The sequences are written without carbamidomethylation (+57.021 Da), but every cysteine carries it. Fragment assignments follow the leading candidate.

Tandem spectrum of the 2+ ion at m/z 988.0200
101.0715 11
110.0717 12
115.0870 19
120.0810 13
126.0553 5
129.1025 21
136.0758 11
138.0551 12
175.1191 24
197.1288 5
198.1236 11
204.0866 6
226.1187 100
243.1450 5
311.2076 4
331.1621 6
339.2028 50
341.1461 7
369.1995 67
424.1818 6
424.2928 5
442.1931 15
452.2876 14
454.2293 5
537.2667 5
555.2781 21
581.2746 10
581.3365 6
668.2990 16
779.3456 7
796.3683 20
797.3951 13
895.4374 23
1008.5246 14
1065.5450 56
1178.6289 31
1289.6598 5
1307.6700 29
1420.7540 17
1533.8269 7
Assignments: 175.12 y1 +R; 369.20 y3 +GH; 581.27 y5 +PD; 796.37 y7 +QS; 895.44 y8 +V; 1008.52 y9 +L; 1065.55 y10 +G; 1178.63 y11 +L; 1307.67 y12 +E; 1420.75 y13 +L; 1533.83 y14 +L; 442.19 b4; 555.28 b5 +L; 779.35 y7-NH3; 1289.66 y12-H2O; 424.18 b4-H2O; 537.27 b5-H2O; 198.12 PQ-CO internal; 226.12 PQ internal; 339.20 PQL internal; 341.15 DPQ internal; 452.29 PQLL internal; 454.23 DPQL internal; 101.07 immonium Q; 110.07 immonium H
Peptide: TDPQLLELGLVQSPDGHR
ID confidence: secure, 99%
Formula: C85H139N25O29; Monoisotopic mass: 1974.0171 Da; Precursor error: +4.2 ppm; Bonds covered: 11 of 17; Species: Homo sapiens; Residues the ladder does not order: T1-Q4, Q12-S13, P14-D15, G16-H17

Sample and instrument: The sample under study is from Homo sapiens. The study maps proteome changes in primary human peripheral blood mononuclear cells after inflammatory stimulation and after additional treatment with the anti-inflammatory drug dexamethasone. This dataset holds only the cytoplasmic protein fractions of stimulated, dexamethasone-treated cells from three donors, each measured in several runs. Experimental condition: material: peripheral blood mononuclear cells; treatment: inflammatory stimulation plus dexamethasone; extract: cytoplasmic proteins. Peptides were fragmented with HCD.